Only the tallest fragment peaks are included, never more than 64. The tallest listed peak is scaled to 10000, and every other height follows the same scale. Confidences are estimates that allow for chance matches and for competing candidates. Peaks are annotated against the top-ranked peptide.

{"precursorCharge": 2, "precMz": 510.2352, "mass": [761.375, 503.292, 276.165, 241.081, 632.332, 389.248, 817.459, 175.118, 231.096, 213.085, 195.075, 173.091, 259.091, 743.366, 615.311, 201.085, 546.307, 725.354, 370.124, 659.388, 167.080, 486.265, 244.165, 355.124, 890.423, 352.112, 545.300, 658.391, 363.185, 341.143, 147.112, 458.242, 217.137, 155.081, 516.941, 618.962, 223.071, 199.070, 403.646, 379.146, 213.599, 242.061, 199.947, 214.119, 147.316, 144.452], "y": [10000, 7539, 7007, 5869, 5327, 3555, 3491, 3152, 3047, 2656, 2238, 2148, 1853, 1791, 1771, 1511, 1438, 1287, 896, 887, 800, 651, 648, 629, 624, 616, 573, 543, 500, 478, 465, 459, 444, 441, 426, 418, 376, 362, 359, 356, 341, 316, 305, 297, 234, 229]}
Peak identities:
y1 +R: 175.118
y2 +T: 276.165
y3 +L: 389.248
y4 +N: 503.292
y5 +E: 632.332
y6 +E: 761.375
y7 +E: 890.423
b2 +EE: 259.091
y4-NH3: 486.265
y5-NH3: 615.311
y6-H2O: 743.366
b2-H2O: 241.081
b3-H2O: 370.124
a2: 231.096
Peptide candidates: {"EEEENLTR": "very strong, 99%"}
Modifications: none
Calculated monoisotopic mass: 1018.4567 Da
Matched intensity: 67%
Cleavages seen: 7 of 7
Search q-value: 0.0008
Residues whose order the peaks leave open: none

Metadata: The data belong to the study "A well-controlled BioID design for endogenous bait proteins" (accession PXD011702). The sample was prepared from Homo sapiens. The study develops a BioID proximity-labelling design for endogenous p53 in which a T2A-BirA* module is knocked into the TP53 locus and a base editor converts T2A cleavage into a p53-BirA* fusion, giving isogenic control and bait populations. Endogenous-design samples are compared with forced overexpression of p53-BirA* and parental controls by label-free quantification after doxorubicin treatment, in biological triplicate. The sample: strain: HCT116; material: cells; treatment: doxorubicin and biotin; dose: doxorubicin 1 µM; biotin 50 µM; time: 24 h; medium: McCoy's 5A with dialyzed FBS; extract: streptavidin enrichment of biotinylated proteins. Cleaved with trypsin. The measurements were made on Q Exactive. The software merged each recognised isotope cluster into one peak at charge 1.